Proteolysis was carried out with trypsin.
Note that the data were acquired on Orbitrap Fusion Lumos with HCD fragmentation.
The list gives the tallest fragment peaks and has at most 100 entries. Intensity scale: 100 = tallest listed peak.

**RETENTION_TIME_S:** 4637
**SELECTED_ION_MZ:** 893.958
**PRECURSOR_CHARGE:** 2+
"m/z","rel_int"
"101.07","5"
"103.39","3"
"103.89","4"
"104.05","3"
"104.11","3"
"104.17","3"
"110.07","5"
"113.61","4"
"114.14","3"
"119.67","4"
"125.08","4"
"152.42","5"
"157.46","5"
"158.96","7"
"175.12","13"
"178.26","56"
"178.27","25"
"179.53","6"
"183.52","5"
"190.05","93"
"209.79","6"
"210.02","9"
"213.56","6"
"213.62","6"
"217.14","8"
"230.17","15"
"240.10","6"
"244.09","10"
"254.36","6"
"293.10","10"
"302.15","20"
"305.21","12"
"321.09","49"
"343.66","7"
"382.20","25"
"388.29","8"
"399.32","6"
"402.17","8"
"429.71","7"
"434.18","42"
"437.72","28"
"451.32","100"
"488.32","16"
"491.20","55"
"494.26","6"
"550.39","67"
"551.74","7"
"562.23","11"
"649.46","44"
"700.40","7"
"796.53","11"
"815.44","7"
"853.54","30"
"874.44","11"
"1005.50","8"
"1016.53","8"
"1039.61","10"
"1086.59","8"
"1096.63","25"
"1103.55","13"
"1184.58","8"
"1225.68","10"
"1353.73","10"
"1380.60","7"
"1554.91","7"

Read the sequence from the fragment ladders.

The precursor ion (m/z 893.958, charge 2+) has a neutral mass of 1785.901 Da.

y series read C-terminus first; origin at water plus a proton (19.018):
y1 451.32: +432.30 = K(+304.21)
y2 550.39: +99.07 = V
y3 649.46: +99.07 = V
y4 796.53: +147.07 = F
y5 853.54: +57.01 = G
y(n) 1039.61: +186.07 = a gap that fits W, or A + D, or E + G (order open)
y(n) 1096.63: +57.02 = G
y(n) 1225.68: +129.05 = E
y(n) 1353.73: +128.05 = a gap that fits Q, or A + G (order open)
Remaining mass between the last y ion and MH+: 433.18 = unidentified residues

b-ion series, N-terminus onward, starting at 1.007 (a proton):
b1 190.05: +189.04 = M(+15.99) with the terminal +42.01
b2 321.09: +131.04 = M
b3 434.18: +113.09 = L/I
b4 491.20: +57.02 = G
b5 562.23: +71.03 = A

Reading, N- to C-terminus: [+42.0106]-M[+15.9949]MLGAEG<gap 186.07>GFVVK[+304.2071] (unresolved stretches are given as masses). Mass does not tell L from I, so L stands for either.

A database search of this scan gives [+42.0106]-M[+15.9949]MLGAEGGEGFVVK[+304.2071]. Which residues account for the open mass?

186.07 = GE (calculated 186.064)
Calculated mass 1785.897 Da; observed 1785.901 Da.

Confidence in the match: 98%
Interpreted peaks: 451.32: y1, 190.05: b1, 550.39: y2, 491.20: b4, 321.09: b2, 649.46: y3, 434.18: b3, 853.54: y5, 1096.63: y8, 302.15: int MLG, 305.21: tag ion, 562.23: b5, 796.53: y4, 244.09: int EGG, 293.10: a2, 1039.61: y7, 1353.73: y11, 1225.68: y9, 104.05: immonium M